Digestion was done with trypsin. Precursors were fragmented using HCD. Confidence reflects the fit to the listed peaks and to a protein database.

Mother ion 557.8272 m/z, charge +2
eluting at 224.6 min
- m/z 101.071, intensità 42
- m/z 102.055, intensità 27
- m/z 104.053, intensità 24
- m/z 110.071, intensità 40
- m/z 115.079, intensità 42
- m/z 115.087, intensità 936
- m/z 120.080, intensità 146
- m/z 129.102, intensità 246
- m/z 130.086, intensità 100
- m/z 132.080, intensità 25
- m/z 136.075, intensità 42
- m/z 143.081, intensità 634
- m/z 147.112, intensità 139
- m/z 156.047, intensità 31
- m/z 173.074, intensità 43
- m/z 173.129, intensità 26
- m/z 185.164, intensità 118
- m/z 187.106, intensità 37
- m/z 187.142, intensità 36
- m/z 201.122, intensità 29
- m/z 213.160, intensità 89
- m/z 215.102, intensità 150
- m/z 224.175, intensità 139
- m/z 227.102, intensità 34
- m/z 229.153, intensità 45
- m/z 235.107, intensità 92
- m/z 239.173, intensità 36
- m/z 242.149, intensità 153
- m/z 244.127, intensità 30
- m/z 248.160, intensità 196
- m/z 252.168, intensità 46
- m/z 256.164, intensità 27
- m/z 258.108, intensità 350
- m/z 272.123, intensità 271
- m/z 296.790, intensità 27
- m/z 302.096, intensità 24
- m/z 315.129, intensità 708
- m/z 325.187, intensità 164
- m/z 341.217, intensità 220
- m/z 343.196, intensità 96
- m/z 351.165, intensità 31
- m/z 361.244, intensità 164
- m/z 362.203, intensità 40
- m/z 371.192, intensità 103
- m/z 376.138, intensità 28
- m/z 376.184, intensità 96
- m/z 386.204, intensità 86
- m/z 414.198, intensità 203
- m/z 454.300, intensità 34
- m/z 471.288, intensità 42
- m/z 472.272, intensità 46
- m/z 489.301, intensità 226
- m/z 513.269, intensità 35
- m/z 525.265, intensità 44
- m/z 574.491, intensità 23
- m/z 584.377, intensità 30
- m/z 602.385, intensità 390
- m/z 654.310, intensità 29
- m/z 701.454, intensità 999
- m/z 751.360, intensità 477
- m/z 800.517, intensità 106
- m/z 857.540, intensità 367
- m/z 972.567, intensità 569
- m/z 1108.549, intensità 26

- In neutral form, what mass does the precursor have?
  Subtract 1.00728 from the m/z and multiply the result by 2: 1113.640 Da.

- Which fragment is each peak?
  101.07 Imm-Q; 115.09 a1; 129.10 y1-H2O; 130.09 y1-NH3; 143.08 b1; 147.11 y1; 185.16 int. VI-CO; 213.16 int. VI; 242.15 int. IQ; 248.16 y2; 256.16 int. GVV; 258.11 b2; 272.12 int. DGV; 315.13 b3; 325.19 int. QLT-H2O; 341.22 int. VIQ; 343.20 int. QLT; 361.24 y3; 371.19 int. DGVV; 386.20 a4; 414.20 b4; 454.30 int. VIQL; 471.29 y4-H2O; 472.27 y4-NH3; 489.30 y4; 513.27 b5; 584.38 y5-H2O; 602.39 y5; 701.45 y6; 800.52 y7; 857.54 y8; 972.57 y9

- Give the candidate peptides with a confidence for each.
  (+43.01)-VDGVVIQLTK
Confidence in the match: 0.99